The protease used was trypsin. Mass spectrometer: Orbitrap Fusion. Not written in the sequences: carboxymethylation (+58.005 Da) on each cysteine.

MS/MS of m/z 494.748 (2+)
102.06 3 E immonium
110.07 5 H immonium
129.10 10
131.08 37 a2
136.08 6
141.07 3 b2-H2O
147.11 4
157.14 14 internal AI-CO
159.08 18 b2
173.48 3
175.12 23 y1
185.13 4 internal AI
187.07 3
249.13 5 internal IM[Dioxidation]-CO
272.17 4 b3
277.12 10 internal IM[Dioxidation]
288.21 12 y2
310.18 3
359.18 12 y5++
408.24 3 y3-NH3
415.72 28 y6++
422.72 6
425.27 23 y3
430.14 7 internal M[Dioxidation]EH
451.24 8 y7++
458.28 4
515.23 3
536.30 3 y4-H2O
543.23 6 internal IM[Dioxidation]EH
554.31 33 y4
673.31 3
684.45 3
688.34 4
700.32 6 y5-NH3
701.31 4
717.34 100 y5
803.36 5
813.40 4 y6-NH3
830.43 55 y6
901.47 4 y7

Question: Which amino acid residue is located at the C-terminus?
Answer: Arginine, written R.

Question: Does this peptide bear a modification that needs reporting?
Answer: Affirmative: dioxidation on M4.

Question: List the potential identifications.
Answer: SAIM[Dioxidation]EHLR
Chance of being right: 90%